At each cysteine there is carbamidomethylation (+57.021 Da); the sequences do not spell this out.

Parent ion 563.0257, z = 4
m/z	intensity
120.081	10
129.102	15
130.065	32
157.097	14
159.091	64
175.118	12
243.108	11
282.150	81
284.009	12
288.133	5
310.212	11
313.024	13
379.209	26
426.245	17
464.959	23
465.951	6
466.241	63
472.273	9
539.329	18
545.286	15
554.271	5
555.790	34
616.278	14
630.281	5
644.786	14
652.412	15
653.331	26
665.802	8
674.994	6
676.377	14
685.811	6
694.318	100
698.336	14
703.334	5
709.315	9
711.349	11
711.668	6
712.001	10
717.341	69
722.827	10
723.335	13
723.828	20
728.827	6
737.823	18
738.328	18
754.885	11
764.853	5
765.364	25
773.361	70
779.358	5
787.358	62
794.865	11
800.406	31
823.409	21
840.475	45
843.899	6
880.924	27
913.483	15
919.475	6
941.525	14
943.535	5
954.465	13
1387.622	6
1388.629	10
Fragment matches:
175.12  y1
379.21  y3
466.24  y4
282.15  y5(2+)
676.38  y6
919.48  y8
754.89  y14(2+)
823.41  y15(2+)
880.92  y16(2+)
954.47  y17(2+)
698.34  y19(3+)
717.34  y20(3+)
157.10  b2
630.28  b12(2+)
665.80  b13(2+)
1387.62  b14
694.32  b14(2+)
787.36  b15(2+)
843.90  b16(2+)
545.29  y5-H2O
685.81  b14-NH3(2+)
129.10  a2
243.11  GAN internal
120.08  F immonium
159.09  W immonium
Peptide candidates:
1. VGANFDHSSRTSAGWLPSFGR (confidence 99%)
Modified residues: none; Formula: C99H145N31O30; Theoretical neutral mass: 2248.0774 Da; Explained intensity: 52%; Backbone bonds with an ion: 14 of 20; Precursor neutral mass: 2248.074 Da

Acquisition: The origin of the sample is Homo sapiens. Protease: trypsin. The data were collected using HCD fragmentation.